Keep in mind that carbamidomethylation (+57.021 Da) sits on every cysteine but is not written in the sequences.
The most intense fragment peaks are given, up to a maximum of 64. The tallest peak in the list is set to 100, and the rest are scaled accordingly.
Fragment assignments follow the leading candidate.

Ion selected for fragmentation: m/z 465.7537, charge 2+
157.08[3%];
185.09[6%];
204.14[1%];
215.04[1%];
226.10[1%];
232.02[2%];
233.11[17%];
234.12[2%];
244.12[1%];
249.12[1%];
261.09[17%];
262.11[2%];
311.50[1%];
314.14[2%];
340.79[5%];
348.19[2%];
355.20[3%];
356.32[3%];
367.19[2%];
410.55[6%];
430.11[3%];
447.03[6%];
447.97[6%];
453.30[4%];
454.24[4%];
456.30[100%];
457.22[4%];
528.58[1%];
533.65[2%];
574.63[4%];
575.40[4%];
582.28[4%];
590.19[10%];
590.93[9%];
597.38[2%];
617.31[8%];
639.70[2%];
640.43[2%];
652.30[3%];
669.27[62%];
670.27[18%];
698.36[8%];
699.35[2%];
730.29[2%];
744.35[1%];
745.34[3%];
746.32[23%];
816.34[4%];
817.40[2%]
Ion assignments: 226.10 (y2 +AK[+8.0142]); 355.20 (y3 +E); 454.24 (y4 +V); 617.31 (y5 +Y); 746.32 (y6 +E); 185.09 (b2 +AL); 314.14 (b3 +E); 157.08 (a2); 456.30 (p-H2O++)
Candidate peptides:
- ALEYVEAK[+8.0142], very high, 99%
Modifications: a heavy SILAC label on K8
Molecular formula: C36[13C]6H67N7[15N]2O14
Calculated monoisotopic mass: 929.4949 Da
Error: -2.3 ppm
Intensity explained: 39%
Backbone bonds with an ion: 5 of 7
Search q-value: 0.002
Protein match: Protein RRP5 homolog (PDCD11, Q14690)
Organism: Homo sapiens
Neutral mass: 929.493 Da

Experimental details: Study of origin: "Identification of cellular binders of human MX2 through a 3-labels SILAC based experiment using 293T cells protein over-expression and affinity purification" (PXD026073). Sample origin: Homo sapiens. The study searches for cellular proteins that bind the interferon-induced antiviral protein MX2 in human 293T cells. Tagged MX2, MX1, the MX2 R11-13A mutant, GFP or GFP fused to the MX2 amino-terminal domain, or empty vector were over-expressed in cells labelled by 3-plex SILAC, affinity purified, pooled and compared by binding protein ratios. Sample conditions: strain: 293T; material: cell lysate; extract: streptavidin affinity purification. The digesting enzyme was trypsin. The mass spectrometer was LTQ Orbitrap Velos. MS2 resolution: low (0.5 m/z tolerance).